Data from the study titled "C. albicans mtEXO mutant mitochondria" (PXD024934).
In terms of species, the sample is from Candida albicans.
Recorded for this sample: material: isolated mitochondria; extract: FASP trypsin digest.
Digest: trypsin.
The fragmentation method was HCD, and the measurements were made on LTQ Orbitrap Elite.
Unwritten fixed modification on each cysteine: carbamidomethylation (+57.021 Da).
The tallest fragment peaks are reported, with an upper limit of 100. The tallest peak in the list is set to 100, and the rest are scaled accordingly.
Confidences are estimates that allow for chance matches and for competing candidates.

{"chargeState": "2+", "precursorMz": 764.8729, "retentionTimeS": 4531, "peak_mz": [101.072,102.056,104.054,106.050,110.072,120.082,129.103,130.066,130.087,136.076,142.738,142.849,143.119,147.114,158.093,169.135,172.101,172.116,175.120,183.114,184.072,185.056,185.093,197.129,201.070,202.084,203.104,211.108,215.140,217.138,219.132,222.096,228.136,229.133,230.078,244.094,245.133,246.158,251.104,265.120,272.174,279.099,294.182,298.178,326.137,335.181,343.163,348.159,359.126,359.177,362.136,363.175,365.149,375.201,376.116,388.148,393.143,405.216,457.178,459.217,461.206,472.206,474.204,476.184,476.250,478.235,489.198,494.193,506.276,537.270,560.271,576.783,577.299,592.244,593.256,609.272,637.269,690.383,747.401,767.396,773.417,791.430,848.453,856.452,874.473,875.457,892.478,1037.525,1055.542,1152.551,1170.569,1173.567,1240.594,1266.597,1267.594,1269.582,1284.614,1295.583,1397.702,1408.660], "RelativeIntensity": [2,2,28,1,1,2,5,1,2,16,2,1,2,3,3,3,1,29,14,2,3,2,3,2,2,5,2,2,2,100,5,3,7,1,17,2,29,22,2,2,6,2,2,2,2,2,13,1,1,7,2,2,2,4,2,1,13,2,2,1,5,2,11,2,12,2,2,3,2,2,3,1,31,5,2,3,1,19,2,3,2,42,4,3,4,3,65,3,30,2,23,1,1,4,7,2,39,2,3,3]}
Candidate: MLNDYTTLTTEAR
Reliability: 0.99
Other contenders: none
Share of listed intensity explained: 80%
Organism: Candida albicans
Measured neutral mass: 1527.731 Da
Termini: one end was not made by the enzyme
Residues whose order the peaks leave open: none
Peaks accounted for:
* 175.120 = y1
* 246.158 = y2
* 375.201 = y3
* 476.250 = y4
* 577.299 = y5
* 690.383 = y6
* 791.430 = y7
* 892.478 = y8
* 1055.542 = y9
* 1170.569 = y10
* 1284.614 = y11
* 1397.702 = y12
* 245.133 = b2
* 359.177 = b3
* 474.204 = b4
* 637.269 = b5
* 158.093 = y1-NH3
* 229.133 = y2-NH3
* 459.217 = y4-NH3
* 560.271 = y5-NH3
* 773.417 = y7-H2O
* 874.473 = y8-H2O
* 875.457 = y8-NH3
* 1037.525 = y9-H2O
* 1152.551 = y10-H2O
* 576.783 = y10-H2O++
* 1266.597 = y11-H2O
* 1267.594 = y11-NH3
* 457.178 = b4-NH3
* 217.138 = a2
* 609.272 = a5
* 185.093 = internal TT-H2O
* 197.129 = internal TL-H2O
* 202.084 = internal ND-CO
* 203.104 = internal TT
* 215.140 = internal TL
* 228.136 = internal LN
* 230.078 = internal ND
* 251.104 = internal DY-CO
* 265.120 = internal YT
* 279.099 = internal DY
* 343.163 = internal LND
* 393.143 = internal NDY
* 494.193 = internal NDYT
* 102.056 = imm E
* 104.054 = imm M
* 136.076 = imm Y